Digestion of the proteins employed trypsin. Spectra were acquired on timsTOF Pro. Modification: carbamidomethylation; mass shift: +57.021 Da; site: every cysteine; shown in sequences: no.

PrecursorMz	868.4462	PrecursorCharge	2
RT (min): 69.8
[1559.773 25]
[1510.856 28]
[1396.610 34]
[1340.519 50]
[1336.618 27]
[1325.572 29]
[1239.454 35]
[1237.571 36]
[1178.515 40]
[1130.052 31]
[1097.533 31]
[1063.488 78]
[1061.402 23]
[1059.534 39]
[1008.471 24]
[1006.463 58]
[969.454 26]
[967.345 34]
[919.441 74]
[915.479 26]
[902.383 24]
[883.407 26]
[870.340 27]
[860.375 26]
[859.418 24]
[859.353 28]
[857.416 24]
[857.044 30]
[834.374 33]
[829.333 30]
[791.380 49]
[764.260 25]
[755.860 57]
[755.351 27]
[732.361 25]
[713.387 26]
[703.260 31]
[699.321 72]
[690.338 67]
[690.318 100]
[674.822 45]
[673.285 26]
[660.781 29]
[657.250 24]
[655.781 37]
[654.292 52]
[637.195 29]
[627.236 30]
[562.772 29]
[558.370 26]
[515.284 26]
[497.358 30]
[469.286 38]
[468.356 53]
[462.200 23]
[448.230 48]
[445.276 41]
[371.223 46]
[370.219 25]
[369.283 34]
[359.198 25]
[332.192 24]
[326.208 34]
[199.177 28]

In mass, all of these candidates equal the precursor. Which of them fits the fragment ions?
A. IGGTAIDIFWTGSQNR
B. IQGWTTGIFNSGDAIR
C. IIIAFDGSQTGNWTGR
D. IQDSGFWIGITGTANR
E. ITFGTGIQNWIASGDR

C, peptide IIIAFDGSQTGNWTGR. Matched b and y fragment ions: 0 for A, 1 for B, 10 for C, 1 for D and 0 for E.

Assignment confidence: high, 99%
Fragment assignments:
* 199.177 = a2
* 558.370 = b5
* 654.292 = y12-H2O++
* 690.338 = y6
* 755.351 = y14++
* 791.380 = y7
* 919.441 = y8
* 1006.463 = y9
* 1063.488 = y10
* 1178.515 = y11
* 1325.572 = y12
* 1396.610 = y13